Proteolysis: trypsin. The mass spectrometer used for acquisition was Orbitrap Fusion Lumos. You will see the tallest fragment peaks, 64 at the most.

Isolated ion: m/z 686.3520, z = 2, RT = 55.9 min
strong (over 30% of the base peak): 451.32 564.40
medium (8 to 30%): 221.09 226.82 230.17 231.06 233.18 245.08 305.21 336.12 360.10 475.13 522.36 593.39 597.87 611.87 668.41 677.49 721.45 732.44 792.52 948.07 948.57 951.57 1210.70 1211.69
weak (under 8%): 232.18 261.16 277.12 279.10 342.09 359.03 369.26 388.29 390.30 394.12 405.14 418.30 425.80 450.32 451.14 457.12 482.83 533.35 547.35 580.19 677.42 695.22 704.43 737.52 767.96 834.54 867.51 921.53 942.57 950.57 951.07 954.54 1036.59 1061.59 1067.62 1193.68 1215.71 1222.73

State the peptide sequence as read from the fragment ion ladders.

The neutral mass calculated from the precursor m/z 686.3520 and charge 2+ is 1370.689 Da.

y ions: C-terminus first, starting mass water plus a proton (19.018):
y1 451.32: +432.30 = K(+304.21)
y2 564.40: +113.08 = L/I
y3 677.49: +113.09 = L/I
y4 792.52: +115.03 = D
y6 1036.59: +244.07 = a gap consistent with D + E, or M(+15.99) + P
Whole peptide (MH+) minus the last y ion: 335.11 = a stretch that the mass alone does not identify

b ions, from the N-terminus, starting at a proton (1.007):
b2 221.09: +220.08 = a gap consistent with G + Y
b3 336.12: +115.03 = D
b4 451.14: +115.02 = D
b5 580.19: +129.05 = E
b6 695.22: +115.03 = D
Interval from the last b ion to the full peptide (MH+ less H2O): 658.47 = a stretch that the mass alone does not identify

Combined: <gap 220.08>DDEDLLK(tmtpro). These steps give only the mass of each gap. L = Leu or Ile.

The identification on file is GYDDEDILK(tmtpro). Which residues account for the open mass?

- GY: calculated 220.085, observed 220.08
Peptide mass: 1370.689 Da (calculated).

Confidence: 99%
Peaks accounted for: b2 = 221.09, internal-DD = 231.06, internal-DE = 245.08, internal-YD = 279.10, whole tag = 305.21, b3 = 336.12, internal-DDE-H2O = 342.09, internal-DDE = 360.10, internal-YDD = 394.12, b4 = 451.14, y1 = 451.32, internal-DDED = 475.13, y2 = 564.40, b5 = 580.19, y3 = 677.49, b6 = 695.22, y4 = 792.52, y6 = 1036.59